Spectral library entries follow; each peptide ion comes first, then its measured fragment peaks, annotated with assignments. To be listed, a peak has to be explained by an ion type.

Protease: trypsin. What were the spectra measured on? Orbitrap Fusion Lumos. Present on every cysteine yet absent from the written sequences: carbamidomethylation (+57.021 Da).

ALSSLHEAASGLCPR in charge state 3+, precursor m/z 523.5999
- 110.0711[247] "immonium H"
- 141.0657[38] "int(AS-H2O)"
- 157.1333[878] "a2+"
- 159.0762[48] "int(AS)"
- 175.1181[72] "y1+"
- 185.1280[179] "b2+"
- 251.1503[44] "int(LH)"
- 255.1438[69] "y2-NH3+"
- 267.1080[129] "int(HE)"
- 272.1715[142] "y2+"
- 425.2136[182] "int(SSLH)"
- 432.2014[235] "y3+"
- 545.2857[94] "y4+"
- 602.3067[302] "y5+"
- 605.7966[39] "y11++"
- 689.3382[583] "y6+"
- 720.3688[31] "b7-H2O+"
- 760.3755[364] "y7+"
- 809.4097[67] "b8+"
- 831.4114[728] "y8+"
- 942.4354[55] "y9-H2O+"
- 960.4542[707] "y9+"
- 1097.5145[635] "y10+"
- 1366.6591[146] "y13-H2O+"
- 1384.6603[1000] "y13+"
- 1497.7363[91] "y14+"
Probability correct: 0.99

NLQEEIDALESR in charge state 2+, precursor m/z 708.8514
- 101.0709[194] "immonium Q"
- 175.1188[83] "y1+"
- 200.1392[853] "a2+"
- 211.1073[28] "b2-NH3+"
- 228.1341[241] "b2+"
- 230.1134[41] "int(QE-CO)"
- 240.0980[36] "int(QE-H2O)"
- 242.1497[63] "int(LQ)"
- 245.1250[24] "y2-NH3+"
- 258.1085[131] "int(QE)"
- 262.1507[325] "y2+"
- 338.1826[30] "b3-H2O+"
- 339.1658[72] "b3-NH3+"
- 356.1934[259] "b3+"
- 369.1406[40] "int(QEE-H2O)"
- 387.1509[84] "int(QEE)"
- 391.1937[173] "y3+"
- 429.1972[26] "int(EIDA)"
- 468.2089[28] "b4-NH3+"
- 485.2328[70] "b4+"
- 504.2776[159] "y4+"
- 575.3144[630] "y5+"
- 597.2505[46] "b5-NH3+"
- 614.2742[41] "b5+"
- 673.3171[27] "y6-NH3+"
- 690.3412[711] "y6+"
- 803.4253[488] "y7+"
- 914.4573[86] "y8-H2O+"
- 932.4677[637] "y8+"
- 1043.4994[140] "y9-H2O+"
- 1061.5103[1000] "y9+"
- 1171.5580[509] "y10-H2O+"
- 1172.5448[306] "y10-NH3+"
- 1189.5687[532] "y10+"
Probability correct: 0.99

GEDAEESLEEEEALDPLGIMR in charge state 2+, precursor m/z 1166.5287
- 159.0762[26] "a2+"
- 175.1188[46] "y1+"
- 187.0710[57] "b2+"
- 201.0868[30] "int(AE)"
- 241.0812[21] "int(EE-H2O)"
- 259.0919[42] "int(EE)"
- 268.1654[17] "int(PLG)"
- 284.0878[11] "b3-H2O+"
- 289.1327[13] "y2-NH3+"
- 298.1033[26] "int(EDA-H2O)"
- 302.0977[82] "b3+"
- 306.1588[45] "y2+"
- 316.1129[50] "int(EDA)"
- 330.1291[21] "int(AEE)"
- 345.1407[15] "a4+"
- 373.1346[29] "b4+"
- 381.2488[16] "int(PLGI)"
- 388.1327[14] "int(EEE)"
- 419.2426[15] "y3+"
- 445.1550[21] "int(EDAE)"
- 476.2637[59] "y4+"
- 484.1654[23] "b5-H2O+"
- 502.1772[27] "b5+"
- 589.3484[11] "y5+"
- 613.2089[14] "b6-H2O+"
- 631.2167[17] "b6+"
- 669.3766[43] "y6-NH3+"
- 686.4001[1000] "y6+"
- 700.2458[15] "b7-H2O+"
- 718.2549[14] "b7+"
- 801.4276[89] "y7+"
- 813.3246[13] "b8-H2O+"
- 831.3345[10] "b8+"
- 914.5140[50] "y8+"
- 985.5489[96] "y9+"
- 1096.5869[11] "y10-H2O+"
- 1114.5898[71] "y10+"
- 1243.6324[76] "y11+"
- 1354.6621[14] "y12-H2O+"
- 1372.6768[93] "y12+"
- 1483.7015[24] "y13-H2O+"
- 1501.7166[108] "y13+"
- 1614.8055[40] "y14+"
- 1701.8282[59] "y15+"
Probability correct: 0.99

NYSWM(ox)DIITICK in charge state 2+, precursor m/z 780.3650
- 129.1016[55] "y1-H2O+"
- 130.0856[42] "y1-NH3+"
- 133.0427[63] "immonium C(cam)"
- 136.0755[392] "immonium Y"
- 147.1125[98] "y1+"
- 159.0913[148] "immonium W"
- 246.1235[98] "int(SW-CO)"
- 250.1183[1000] "a2+"
- 261.0862[159] "b2-NH3+"
- 263.0702[57] "int(M(ox)D)"
- 274.1185[166] "int(SW)"
- 278.1131[470] "b2+"
- 290.1174[46] "y2-NH3+"
- 307.1425[804] "y2+"
- 334.1210[45] "int(WM(ox))"
- 347.1345[179] "b3-H2O+"
- 365.1455[138] "b3+"
- 376.1509[126] "int(M(ox)DI)"
- 420.2271[199] "y3+"
- 443.2462[35] "int(DIIT)"
- 449.1497[73] "int(WM(ox)D)"
- 521.2748[578] "y4+"
- 533.2175[71] "b4-H2O+"
- 536.1826[133] "int(SWM(ox)D)"
- 562.2355[42] "int(WM(ox)DI)"
- 634.3584[342] "y5+"
- 747.4411[140] "y6+"
- 862.4710[220] "y7+"
- 945.5037[229] "y8-CH4SO+"
- 1009.5015[204] "y8+"
- 1131.5889[108] "y9-CH4SO+"
- 1178.5623[53] "y9-NH3+"
- 1195.5914[71] "y9+"
- 1218.6112[121] "y10-CH4SO+"
- 1282.6180[105] "y10+"
Probability correct: 0.99